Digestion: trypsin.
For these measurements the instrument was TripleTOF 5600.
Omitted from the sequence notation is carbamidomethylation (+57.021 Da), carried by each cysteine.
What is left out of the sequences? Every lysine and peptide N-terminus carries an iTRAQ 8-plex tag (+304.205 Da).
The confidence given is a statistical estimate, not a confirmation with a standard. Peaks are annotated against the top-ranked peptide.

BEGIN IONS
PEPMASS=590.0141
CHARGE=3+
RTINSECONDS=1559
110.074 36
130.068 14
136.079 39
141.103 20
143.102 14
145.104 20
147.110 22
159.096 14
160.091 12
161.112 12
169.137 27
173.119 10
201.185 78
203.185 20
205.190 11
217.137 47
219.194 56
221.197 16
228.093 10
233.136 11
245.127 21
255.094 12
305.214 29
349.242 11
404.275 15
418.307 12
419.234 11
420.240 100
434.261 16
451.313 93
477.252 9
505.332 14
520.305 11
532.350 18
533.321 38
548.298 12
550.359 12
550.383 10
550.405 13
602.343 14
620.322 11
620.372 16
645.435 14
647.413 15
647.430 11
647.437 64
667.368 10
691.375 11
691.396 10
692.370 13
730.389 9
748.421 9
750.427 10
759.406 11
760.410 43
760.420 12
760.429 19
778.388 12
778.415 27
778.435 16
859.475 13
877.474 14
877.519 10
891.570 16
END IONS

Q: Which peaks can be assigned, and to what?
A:
  305.214 whole tag
  420.240 b(1)
  451.313 y(1)
  505.332 a(2)
  533.321 b(2)
  550.383 y(2)
  602.343 b(3)-H2O
  647.437 y(3)
  691.396 b(4)
  750.427 a(5)
  760.410 b(5)-H2O
  778.415 b(5)
  859.475 b(6)-H2O
  891.570 y(5)

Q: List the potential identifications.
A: DISASVPFPVK (firm, 99%)